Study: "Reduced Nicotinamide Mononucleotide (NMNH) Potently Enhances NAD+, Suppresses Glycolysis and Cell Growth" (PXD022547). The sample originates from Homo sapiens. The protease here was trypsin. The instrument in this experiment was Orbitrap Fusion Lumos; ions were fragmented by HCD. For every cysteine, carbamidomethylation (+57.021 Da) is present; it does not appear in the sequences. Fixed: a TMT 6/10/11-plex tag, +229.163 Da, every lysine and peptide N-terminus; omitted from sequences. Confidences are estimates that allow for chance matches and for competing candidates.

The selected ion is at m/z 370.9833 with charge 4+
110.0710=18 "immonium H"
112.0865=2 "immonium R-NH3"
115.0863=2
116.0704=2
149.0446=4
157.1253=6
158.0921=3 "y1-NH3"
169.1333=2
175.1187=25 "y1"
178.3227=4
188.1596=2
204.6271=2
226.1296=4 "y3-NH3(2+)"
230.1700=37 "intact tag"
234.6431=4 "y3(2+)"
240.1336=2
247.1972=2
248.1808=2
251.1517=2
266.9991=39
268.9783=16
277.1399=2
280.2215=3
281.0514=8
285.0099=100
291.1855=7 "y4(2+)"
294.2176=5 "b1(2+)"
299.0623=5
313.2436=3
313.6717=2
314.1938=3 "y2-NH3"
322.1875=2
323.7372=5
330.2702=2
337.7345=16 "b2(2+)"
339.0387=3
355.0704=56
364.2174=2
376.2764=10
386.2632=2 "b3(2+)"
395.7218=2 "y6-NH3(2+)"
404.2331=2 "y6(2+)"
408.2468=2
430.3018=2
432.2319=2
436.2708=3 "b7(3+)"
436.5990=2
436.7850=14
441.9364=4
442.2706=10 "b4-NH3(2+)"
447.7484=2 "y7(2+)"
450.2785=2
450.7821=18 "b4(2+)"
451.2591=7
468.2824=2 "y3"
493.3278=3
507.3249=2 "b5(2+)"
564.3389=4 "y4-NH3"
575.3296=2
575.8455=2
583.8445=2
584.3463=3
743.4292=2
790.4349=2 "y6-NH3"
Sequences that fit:
1. KSPEIHRR - high
PTMs: only the fixed ones | Chemical formula: C59[13C]8H115N19[15N]2O16 | Calculated monoisotopic mass: 1479.9040 Da | Precursor error: +0.1 ppm | Share of listed intensity explained: 34% | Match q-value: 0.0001 | Precursor neutral mass: 1479.904 Da | Residues the ladder does not order: H6-R7